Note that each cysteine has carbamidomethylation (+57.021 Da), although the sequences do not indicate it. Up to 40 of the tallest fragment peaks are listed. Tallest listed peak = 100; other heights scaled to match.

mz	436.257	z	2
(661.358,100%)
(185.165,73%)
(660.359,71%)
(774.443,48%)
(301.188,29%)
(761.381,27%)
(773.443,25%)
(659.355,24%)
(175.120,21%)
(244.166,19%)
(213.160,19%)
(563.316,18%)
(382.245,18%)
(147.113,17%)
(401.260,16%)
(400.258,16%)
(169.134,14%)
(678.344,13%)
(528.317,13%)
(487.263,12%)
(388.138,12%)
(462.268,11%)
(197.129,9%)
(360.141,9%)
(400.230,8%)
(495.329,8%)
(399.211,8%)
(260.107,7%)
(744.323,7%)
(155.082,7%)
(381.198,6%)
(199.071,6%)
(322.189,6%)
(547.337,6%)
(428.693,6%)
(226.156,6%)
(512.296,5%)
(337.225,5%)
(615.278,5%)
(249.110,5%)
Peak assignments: [(147.113, "y1"), (244.166, "y2"), (301.188, "y3"), (400.258, "y4"), (528.317, "y5"), (659.355, "y6"), (213.160, "b2"), (226.156, "y2-H2O"), (382.245, "y4-H2O"), (185.165, "a2")]
Best match: VLMQVGPK
Probability correct: 0.99
Modified residues: none | Chemical formula: C39H70N10O10S | Bond coverage: 6 of 7 | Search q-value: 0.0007 | Protein: Uncharacterized protein (CHLRE_04g221550v5, A0A2K3DUD0) | Precursor neutral mass: 870.499 Da | Order not fixed by the main ion series: V1-L2

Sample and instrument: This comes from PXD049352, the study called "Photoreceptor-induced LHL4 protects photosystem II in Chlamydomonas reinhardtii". Sample origin: Chlamydomonas reinhardtii. Mildly lysed cells crosslinked with DMTMM, thylakoids purified and separated by BN-PAGE; LHL4 bands excised, re-crosslinked, in-gel digested; 180 min LC gradient, Orbitrap Exploris 480, stepped HCD, charge 3-8. Enzyme used for proteolysis: trypsin. The instrument was Orbitrap Exploris 480.